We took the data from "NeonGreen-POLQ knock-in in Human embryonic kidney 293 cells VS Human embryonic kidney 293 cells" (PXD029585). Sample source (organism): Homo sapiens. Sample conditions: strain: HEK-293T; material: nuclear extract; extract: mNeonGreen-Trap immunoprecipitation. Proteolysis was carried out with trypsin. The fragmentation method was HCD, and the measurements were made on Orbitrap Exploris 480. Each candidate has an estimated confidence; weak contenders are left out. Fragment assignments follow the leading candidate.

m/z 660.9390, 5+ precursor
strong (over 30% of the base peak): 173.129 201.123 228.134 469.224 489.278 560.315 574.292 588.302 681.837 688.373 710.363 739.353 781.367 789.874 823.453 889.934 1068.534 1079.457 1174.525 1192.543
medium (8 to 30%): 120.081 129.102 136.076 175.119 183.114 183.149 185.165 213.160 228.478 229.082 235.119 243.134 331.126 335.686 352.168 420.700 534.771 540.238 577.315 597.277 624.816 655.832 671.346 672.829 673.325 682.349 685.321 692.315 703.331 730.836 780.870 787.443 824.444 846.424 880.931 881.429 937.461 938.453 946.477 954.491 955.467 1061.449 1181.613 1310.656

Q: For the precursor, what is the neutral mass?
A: M = (m/z − 1.00728) × 5 = 3299.659 Da.

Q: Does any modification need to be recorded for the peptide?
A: Yes, it carries deamidation on N26.

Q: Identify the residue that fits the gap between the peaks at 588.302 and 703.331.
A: Difference 115.029, in line with asparagine (N) with deamidation (residue mass 115.027).

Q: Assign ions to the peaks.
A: [(175.119, "y1"), (588.302, "y5"), (703.331, "y6"), (352.168, "y6 2+"), (420.700, "y7 2+"), (469.224, "y8 2+"), (574.292, "y10 2+"), (624.816, "y11 2+"), (681.837, "y12 2+"), (739.353, "y13 2+"), (789.874, "y14 2+"), (846.424, "y15 2+"), (889.934, "y16 2+"), (946.477, "y17 2+"), (201.123, "b2"), (597.277, "b6"), (710.363, "b7"), (823.453, "b8"), (954.491, "b9"), (1068.534, "b11"), (534.771, "b11 2+"), (1181.613, "b12"), (1310.656, "b13"), (655.832, "b13 2+"), (672.829, "y12-H2O 2+"), (673.325, "y12-NH3 2+"), (730.836, "y13-NH3 2+"), (780.870, "y14-H2O 2+"), (781.367, "y14-NH3 2+"), (880.931, "y16-H2O 2+"), (881.429, "y16-NH3 2+"), (937.461, "y17-H2O 2+"), (183.114, "b2-H2O"), (173.129, "a2"), (185.165, "int VI-CO"), (213.160, "int VI"), (228.134, "int GGL"), (235.119, "int PH"), (243.134, "int LE"), (331.126, "int TDN")]

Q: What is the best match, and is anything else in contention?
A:
* LSAMHGLIMGGLEVISITDNTPIPHN[+0.9840]GCRPR - near certain, 98%

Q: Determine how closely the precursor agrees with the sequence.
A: Calculation gives m/z 660.9388, hence an error of +0.3 ppm.